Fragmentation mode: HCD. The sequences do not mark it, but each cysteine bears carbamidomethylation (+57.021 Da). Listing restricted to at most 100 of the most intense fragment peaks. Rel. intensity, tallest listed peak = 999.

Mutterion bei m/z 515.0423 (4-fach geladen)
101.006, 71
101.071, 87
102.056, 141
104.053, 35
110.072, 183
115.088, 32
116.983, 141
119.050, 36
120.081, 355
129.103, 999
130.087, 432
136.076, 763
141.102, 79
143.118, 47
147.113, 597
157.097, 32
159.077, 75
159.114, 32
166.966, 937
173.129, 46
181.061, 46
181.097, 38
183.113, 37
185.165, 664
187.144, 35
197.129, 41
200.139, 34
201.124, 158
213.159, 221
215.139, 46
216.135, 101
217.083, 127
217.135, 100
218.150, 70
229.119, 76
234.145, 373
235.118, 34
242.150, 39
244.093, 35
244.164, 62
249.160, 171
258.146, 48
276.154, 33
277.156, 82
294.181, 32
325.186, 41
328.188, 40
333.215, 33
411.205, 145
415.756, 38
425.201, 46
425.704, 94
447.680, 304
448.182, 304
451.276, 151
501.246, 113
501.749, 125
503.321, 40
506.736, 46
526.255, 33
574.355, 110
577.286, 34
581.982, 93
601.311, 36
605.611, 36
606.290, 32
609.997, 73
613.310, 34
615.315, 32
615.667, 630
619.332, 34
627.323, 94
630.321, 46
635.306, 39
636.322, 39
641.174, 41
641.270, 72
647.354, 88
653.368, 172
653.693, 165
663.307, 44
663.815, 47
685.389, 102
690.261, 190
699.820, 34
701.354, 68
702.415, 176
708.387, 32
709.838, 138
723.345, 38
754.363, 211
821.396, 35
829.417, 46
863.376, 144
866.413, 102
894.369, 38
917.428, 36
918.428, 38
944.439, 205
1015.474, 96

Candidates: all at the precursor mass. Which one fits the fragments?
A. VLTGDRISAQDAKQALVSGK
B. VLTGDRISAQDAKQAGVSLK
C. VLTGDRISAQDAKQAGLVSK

C, which is VLTGDRISAQDAKQAGLVSK.

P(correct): 0.99
Annotation:
129.103 → y1-H2O
185.165 → a2
615.667 → y18+++
147.113 → y1
130.087 → y1-NH3
234.145 → y2
213.159 → b2
702.415 → y7
653.368 → y19+++
451.276 → y9++
574.355 → y6
685.389 → y7-NH3
216.135 → y2-H2O
581.982 → y17+++
101.071 → immonium Q
215.139 → y4-NH3++
503.321 → y5
242.150 → internal AGL
415.756 → y8++
333.215 → y3
708.387 → y14++